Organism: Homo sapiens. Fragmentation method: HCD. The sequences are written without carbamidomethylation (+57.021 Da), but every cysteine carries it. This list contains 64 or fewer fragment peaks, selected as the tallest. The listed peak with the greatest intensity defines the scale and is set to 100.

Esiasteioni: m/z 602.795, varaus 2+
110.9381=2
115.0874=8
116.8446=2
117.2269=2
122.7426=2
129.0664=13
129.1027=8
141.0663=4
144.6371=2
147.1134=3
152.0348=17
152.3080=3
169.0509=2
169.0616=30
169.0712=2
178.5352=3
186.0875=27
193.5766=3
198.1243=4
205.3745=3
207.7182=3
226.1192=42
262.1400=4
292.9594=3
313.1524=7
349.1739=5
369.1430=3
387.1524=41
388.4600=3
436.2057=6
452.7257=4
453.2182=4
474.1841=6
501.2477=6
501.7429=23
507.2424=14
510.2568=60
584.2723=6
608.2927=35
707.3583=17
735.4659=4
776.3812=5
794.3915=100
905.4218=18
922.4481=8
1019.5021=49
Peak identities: y1 = 147.1134 | y2 = 262.1400 | y3 = 349.1739 | y4 = 436.2057 | y5 = 507.2424 | y6 = 608.2927 | y7 = 707.3583 | y8 = 794.3915 | y9 = 922.4481 | y10 = 1019.5021 | y10 2+ = 510.2568 | b2 = 186.0875 | y1-H2O = 129.1027 | y8-H2O = 776.3812 | y9-NH3 = 905.4218 | y9-H2O 2+ = 452.7257 | y9-NH3 2+ = 453.2182 | y10-H2O 2+ = 501.2477 | y10-NH3 2+ = 501.7429 | b2-NH3 = 169.0616 | int. QP-CO = 198.1243 | int. QP = 226.1192 | int. PQS = 313.1524
Match: GQPQSVTASSDK 0.99
PTMs: none
Chemical formula: C48H81N15O21
Calculated mass: 1203.5731 Da
Matched intensity: 78%
Bond coverage: 10 of 11
From protein: ADP-ribosylation factor GTPase-activating protein 1 (ARFGAP1, Q8N6T3)
Taxon: Homo sapiens
Observed mass: 1203.575 Da